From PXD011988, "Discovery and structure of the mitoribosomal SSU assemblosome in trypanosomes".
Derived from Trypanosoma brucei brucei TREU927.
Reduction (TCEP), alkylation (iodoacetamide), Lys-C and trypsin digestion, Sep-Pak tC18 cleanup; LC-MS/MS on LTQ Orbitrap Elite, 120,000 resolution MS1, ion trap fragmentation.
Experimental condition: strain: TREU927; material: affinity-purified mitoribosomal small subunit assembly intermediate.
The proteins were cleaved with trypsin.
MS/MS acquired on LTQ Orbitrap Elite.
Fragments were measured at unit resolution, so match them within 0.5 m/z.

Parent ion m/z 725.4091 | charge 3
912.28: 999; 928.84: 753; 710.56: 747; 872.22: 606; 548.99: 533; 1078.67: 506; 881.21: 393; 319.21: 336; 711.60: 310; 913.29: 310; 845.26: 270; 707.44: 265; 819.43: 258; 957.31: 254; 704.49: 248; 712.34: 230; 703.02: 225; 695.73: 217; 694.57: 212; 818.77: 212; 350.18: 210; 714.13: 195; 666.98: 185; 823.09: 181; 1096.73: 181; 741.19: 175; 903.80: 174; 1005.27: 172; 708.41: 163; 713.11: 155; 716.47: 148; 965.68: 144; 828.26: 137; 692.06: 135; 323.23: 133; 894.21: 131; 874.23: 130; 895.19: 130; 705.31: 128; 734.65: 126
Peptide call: LGITTPPWVIPAYAYVLGSR
Confidence in the match: probable
Monoisotopic mass: 2173.1936 Da
Error: +5.5 ppm
Matched intensity: 36%
Backbone bonds with an ion: 7 of 19
Protein: Enoyl-CoA delta isomerase 1, mitochondrial (Tb04.3M17.150, Q584L4)
Protein positions: 274-293
Order taken from the database: L1-T5, P6-V9, P11-A14, Y15-V16, S19-R20
Explained peaks: y_3 +GSR = 319.21; y_6 +YVL = 694.57; y_10 = 1096.73; y_10++ = 548.99; y_15++ = 845.26; b_9 = 965.68; b_10 +I = 1078.67; b_14++ = 741.19; b_16++ +YV = 872.22; b_18++ +LG = 957.31; b_17++ or y_8 = 928.84